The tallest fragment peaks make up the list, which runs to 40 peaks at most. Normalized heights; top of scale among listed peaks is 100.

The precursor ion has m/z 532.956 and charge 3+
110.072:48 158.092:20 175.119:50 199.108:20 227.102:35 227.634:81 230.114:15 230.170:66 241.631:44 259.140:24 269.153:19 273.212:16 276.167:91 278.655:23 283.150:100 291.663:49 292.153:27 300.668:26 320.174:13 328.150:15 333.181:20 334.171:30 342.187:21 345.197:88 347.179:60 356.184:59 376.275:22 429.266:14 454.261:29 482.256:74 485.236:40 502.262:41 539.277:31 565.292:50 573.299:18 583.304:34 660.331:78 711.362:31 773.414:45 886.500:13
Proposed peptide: [TMT6plex]-DHTQILSAPETR (0.99)
Matched intensity: 77% | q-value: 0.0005 | Protein: mitochondrial processing peptidase (KIW84_034697, A0A9D4Y4M4) | Protein's organism: Pisum sativum | Precursor neutral mass: 1595.846 Da
Fragment matches:
175.119  y1
276.167  y2
502.262  y4
573.299  y5
660.331  y6
773.414  y7
886.500  y8
345.197  b1
482.256  b2
241.631  b2^2
583.304  b3
292.153  b3^2
711.362  b4
356.184  b4^2
158.092  y1-NH3
259.140  y2-NH3
485.236  y4-NH3
565.292  b3-H2O
283.150  b3-H2O^2
347.179  b4-H2O^2
454.261  a2
199.108  internal PE-CO
227.102  internal PE
230.114  internal TQ
328.150  internal PET
110.072  imm. H
230.170  intact tag

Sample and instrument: The sample material stems from Lathyrus oleraceus subsp. oleraceus. Conditions of this sample: material: seed protein isolate. Proteins were digested with trypsin. The instrument in this experiment was Q Exactive; ions were fragmented by HCD.